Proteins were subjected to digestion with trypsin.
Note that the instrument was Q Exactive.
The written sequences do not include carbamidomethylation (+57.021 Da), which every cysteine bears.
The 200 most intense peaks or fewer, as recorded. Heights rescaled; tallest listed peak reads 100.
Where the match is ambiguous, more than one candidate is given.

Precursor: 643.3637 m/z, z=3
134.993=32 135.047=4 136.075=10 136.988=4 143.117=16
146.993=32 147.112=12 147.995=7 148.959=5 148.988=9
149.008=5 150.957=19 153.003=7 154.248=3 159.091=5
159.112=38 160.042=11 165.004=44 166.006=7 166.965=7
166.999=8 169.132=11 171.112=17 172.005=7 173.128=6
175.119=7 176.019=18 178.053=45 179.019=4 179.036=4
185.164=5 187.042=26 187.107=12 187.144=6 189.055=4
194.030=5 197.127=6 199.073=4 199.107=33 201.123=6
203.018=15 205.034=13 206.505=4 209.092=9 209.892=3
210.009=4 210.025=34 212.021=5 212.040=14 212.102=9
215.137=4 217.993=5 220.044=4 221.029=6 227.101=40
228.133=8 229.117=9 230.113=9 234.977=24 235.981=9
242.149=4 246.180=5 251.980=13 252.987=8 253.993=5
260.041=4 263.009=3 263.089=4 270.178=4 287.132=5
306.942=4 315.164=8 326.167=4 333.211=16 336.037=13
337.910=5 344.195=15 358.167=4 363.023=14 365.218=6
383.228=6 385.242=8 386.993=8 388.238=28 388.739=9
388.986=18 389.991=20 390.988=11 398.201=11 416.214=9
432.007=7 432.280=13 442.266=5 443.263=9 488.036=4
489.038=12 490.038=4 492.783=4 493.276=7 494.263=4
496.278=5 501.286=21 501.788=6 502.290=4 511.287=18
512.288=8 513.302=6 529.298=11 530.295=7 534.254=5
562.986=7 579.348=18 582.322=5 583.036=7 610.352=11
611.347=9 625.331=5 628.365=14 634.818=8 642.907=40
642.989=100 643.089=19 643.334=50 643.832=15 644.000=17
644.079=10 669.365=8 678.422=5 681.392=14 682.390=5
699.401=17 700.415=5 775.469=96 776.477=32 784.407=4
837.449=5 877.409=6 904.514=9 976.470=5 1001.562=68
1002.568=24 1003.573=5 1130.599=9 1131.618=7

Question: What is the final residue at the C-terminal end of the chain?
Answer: Lysine (K)

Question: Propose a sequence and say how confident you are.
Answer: SVQTLVAVEPEPVFVSVK
Probability: 99%

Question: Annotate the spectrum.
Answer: 147.112 [y1]; 159.112 [a2]; 187.107 [b2]; 246.180 [y2]; 270.178 [internal VAV]; 315.164 [b3]; 326.167 [internal VEP]; 333.211 [y3]; 344.195 [internal PVF]; 385.242 [internal TLVA]; 388.238 [y7++]; 388.739 [y7++ isotope]; 398.201 [b4-H2O]; 416.214 [b4]; 432.280 [y4]; 442.266 [internal VQTL]; 443.263 [internal PVFV]; 501.286 [y9++]; 501.788 [y9++ isotope]; 502.290 [y9++ 2nd isotope]; 511.287 [b5-H2O]; 512.288 [b5-H2O isotope]; 529.298 [b5]; 530.295 [internal PVFVS]; 579.348 [y5]; 610.352 [b6-H2O]; 628.365 [b6]; 678.422 [y6]; 681.392 [b7-H2O]; 682.390 [b7-H2O isotope]; 699.401 [b7]; 775.469 [y7]; 776.477 [y7 isotope]; 904.514 [y8]; 1001.562 [y9]; 1002.568 [y9 isotope]; 1003.573 [y9 2nd isotope]; 1130.599 [y10]

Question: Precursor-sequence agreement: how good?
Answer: That is an error of +1.4 ppm, since the calculated m/z is 643.3628.

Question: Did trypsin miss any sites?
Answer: It has none.